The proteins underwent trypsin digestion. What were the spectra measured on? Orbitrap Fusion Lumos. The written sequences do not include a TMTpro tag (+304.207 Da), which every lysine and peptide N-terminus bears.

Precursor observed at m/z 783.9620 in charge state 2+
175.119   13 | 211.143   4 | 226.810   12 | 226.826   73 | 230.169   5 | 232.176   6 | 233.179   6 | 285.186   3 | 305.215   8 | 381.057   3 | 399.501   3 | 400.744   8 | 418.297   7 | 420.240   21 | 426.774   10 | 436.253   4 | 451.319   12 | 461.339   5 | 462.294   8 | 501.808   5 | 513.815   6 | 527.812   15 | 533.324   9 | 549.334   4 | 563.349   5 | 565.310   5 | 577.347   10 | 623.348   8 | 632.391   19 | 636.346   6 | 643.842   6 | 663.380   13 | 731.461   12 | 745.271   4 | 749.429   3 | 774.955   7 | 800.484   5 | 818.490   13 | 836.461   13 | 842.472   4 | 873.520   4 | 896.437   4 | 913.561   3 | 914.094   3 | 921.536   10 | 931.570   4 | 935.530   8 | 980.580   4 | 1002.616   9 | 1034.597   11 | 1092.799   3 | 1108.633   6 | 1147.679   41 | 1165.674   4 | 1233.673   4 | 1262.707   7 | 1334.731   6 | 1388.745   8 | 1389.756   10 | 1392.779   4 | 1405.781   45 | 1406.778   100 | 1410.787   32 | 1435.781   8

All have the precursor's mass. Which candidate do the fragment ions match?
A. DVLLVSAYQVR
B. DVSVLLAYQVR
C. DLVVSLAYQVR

C
Tally of matched b and y ions: 11 for A, 11 for B and 16 for C.

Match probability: 0.99
Assignments: 1147.679 y10, 420.240 b1, 632.391 b3, 818.490 b5, 836.461 y7, 175.119 y1, 731.461 b4, 1034.597 y9, 533.324 b2, 1002.616 b7, 305.215 cleaved tag, 935.530 y8, 774.955 precursor-H2O^2+, 636.346 y5, 800.484 b5-H2O, 565.310 y4, 1165.674 b8, 931.570 b6, 749.429 y6, 913.561 b6-H2O